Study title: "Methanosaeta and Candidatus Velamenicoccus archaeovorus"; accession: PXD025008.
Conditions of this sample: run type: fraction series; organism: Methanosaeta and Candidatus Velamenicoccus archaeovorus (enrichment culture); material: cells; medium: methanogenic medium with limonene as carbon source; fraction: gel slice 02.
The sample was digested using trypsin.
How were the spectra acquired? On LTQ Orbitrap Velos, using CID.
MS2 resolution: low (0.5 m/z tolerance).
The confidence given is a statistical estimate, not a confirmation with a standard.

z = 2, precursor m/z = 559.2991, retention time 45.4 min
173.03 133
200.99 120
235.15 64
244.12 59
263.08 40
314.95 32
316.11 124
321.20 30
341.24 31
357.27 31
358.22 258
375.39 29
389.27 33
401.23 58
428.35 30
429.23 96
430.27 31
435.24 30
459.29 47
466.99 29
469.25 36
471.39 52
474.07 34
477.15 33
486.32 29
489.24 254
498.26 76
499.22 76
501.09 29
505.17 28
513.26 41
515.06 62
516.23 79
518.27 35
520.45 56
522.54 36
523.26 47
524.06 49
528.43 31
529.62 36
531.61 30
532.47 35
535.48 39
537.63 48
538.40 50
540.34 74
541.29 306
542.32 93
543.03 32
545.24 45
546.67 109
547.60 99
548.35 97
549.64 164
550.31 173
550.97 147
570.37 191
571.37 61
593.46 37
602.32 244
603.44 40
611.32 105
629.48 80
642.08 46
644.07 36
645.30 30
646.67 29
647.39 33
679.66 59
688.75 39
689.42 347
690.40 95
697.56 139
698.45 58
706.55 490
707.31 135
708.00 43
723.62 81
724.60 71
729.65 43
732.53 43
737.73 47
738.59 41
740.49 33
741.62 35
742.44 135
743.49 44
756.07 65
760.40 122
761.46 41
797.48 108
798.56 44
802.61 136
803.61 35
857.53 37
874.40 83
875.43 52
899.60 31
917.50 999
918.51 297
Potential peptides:
* TVDLSLMNPK (prob. 0.99)
Mods: none | Formula: C48H84N12O16S | Monoisotopic mass: 1116.5849 Da | Explained intensity: 46% | Backbone bonds with an ion: 7 of 9 | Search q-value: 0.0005 | Residues whose order the peaks leave open: T1-V2, P9-K10
Matched peaks: y(2) +PK 244.12, y(3) +N 358.22, y(4) +M 489.24, y(5) +L 602.32, y(6) +S 689.42, y(8) +DL 917.50, b(2) +TV 200.99, b(3) +D 316.11, b(4) +L 429.23, b(5) +S 516.23, b(6) +L 629.48, b(7) +M 760.40, b(8) +N 874.40, b(5)-H2O 498.26, b(6)-H2O 611.32, b(7)-H2O 742.44, a(2) 173.03, a(4) 401.23, prec-H2O 2+ 550.31, b(4) isotope 430.27, y(5) isotope 603.44, y(6) isotope 690.40, b(7)-H2O isotope 743.49, b(7) isotope 761.46, b(8) isotope 875.43, y(8) isotope 918.51